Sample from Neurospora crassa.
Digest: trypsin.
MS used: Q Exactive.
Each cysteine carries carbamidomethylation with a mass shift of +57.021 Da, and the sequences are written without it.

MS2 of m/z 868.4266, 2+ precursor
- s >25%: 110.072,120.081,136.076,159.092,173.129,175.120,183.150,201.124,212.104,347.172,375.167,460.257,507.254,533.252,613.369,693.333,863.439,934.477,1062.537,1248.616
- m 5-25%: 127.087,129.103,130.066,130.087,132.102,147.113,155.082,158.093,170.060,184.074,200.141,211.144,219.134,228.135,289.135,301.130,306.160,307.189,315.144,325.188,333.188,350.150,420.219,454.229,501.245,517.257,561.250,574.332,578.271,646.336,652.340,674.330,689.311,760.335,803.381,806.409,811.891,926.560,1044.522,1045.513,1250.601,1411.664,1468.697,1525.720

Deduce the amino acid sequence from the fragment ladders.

The precursor at m/z 868.4266 with charge 2+ has a neutral mass of 1734.839 Da.

y ions in order from the C-terminus, measured from water plus a proton (19.018):
y1 175.120: +156.102 = R
y3 333.188: +158.068 = maybe A + S, or G + T; order not shown
y4 420.219: +87.031 = S
y5 507.254: +87.035 = S
y6 693.333: +186.079 = W
y7 806.409: +113.076 = L/I
y8 863.439: +57.030 = G
y9 934.477: +71.038 = A
y10 1062.537: +128.060 = Q
y11 1248.616: +186.079 = W
y12 1411.664: +163.048 = Y
y13 1468.697: +57.033 = G
y14 1525.720: +57.023 = G
Last y ion to MH+: 210.13 = maybe L/I + P; order not shown

Here is the b series, read from the N-terminus and starting from a proton (1.007):
b2 211.144: +210.137 = maybe L/I + P; order not shown
b(n) 325.188: +114.044 = a mass that would fit N, or G + G
b(n) 674.330: +349.142 = maybe W + Y; order not shown

These steps get as far as (210.137 Da)GGYWQAGLWSS(158.068 Da)R, leaving the gaps open. L is written for L/I.

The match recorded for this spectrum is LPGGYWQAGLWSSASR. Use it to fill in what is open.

210.137 Da is LP, whose residues add up to 210.137.
158.068 Da is AS, whose residues add up to 158.069.
Calculated mass 1734.848 Da; observed 1734.839 Da.

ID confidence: 99%
Interpreted peaks:
- 934.477: y9
- 863.439: y8
- 1062.537: y10
- 1248.616: y11
- 212.104: int PGG
- 159.092: imm. W
- 375.167: int PGGY
- 175.120: y1
- 693.333: y6
- 183.150: a2
- 507.254: y5
- 136.076: imm. Y
- 155.082: int PG
- 1525.720: y14
- 211.144: b2
- 1045.513: y10-17
- 561.250: int PGGYW
- 806.409: y7
- 420.219: y4
- 811.891: y15^2
- 325.188: b4
- 646.336: a6
- 1411.664: y12
- 1468.697: y13
- 333.188: y3
- 315.144: int WQ
- 1044.522: y10-18
- 158.093: y1-17
- 350.150: int YW
- 803.381: y15-17^2
- 674.330: b6
- 127.087: int PG-28